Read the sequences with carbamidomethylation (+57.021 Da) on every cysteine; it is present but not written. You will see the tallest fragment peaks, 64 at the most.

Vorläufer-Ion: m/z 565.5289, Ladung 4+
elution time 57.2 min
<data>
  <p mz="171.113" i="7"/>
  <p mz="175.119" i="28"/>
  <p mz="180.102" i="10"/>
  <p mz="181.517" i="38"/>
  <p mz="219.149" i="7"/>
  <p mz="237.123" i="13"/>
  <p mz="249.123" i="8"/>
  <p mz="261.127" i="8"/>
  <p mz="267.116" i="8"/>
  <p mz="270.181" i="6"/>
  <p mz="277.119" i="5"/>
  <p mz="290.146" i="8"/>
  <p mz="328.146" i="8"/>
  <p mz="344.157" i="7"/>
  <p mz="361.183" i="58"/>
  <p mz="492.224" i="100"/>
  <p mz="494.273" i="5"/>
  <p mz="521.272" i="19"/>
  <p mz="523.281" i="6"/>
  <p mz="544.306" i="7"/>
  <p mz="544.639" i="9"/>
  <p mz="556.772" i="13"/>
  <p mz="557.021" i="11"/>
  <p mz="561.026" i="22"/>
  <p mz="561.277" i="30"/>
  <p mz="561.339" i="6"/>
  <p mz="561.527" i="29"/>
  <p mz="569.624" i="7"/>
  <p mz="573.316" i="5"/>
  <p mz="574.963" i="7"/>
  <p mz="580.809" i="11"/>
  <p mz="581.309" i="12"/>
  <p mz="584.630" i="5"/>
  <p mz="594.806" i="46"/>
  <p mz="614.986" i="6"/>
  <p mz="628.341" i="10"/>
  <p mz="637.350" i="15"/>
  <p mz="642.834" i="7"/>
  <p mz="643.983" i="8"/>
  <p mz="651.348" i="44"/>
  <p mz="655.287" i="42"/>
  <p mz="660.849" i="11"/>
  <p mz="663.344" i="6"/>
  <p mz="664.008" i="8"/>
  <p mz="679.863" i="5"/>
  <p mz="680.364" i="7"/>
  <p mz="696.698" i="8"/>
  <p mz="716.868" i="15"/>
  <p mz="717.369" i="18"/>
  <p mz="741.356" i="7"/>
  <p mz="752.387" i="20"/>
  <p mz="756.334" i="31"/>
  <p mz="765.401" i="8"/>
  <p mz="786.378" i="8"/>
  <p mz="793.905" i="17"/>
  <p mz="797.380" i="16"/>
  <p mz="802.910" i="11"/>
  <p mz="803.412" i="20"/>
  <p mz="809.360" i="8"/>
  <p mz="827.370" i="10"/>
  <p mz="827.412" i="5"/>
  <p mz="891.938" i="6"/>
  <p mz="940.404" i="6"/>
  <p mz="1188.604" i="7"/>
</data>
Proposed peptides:
#1 KTAFIVEHDFIMATYMADR 0.99
Chemical formula: C102H155N25O29S2
Error: +0.0 ppm
Intensity explained: 64%
Species: Chlamydomonas reinhardtii
Neutral mass: 2258.086 Da
Labelled peaks:
y1 175.119
y2 290.146
y3 361.183
y4 492.224
y5 655.287
y5^2+ 328.146
y6 756.334
y7 827.370
b5 561.339
b9^2+ 521.272
b10 1188.604
b10^2+ 594.806
b11^2+ 651.348
b12^2+ 716.868
b13^2+ 752.387
b14^2+ 802.910
y3-NH3 344.157
y7-H2O 809.360
y8-H2O 940.404
b11-NH3^2+ 642.834
b14-H2O^2+ 793.905
precursor-H2O^4+ 561.026
precursor-NH3^4+ 561.277
precursor-NH3^4+ isotope 561.527
b12^2+ isotope 717.369
b14^2+ isotope 803.412

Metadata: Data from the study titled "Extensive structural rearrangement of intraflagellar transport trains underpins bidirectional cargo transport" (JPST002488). Source species: Chlamydomonas reinhardtii. Experimental condition: strain: CC-4422 (dhc1b-3, mt+); genotype: dhc1b-3 temperature-sensitive dynein-2 heavy chain mutant; material: cilia; treatment: 34 °C for 10 hours, in situ DSSO cross-linking; medium: Tris-acetate-phosphate (TAP); extract: DSSO cross-linked peptides, size exclusion chromatography fraction; fraction: SEC C4. Protease used: trypsin. The experiment used Orbitrap Eclipse as its mass spectrometer.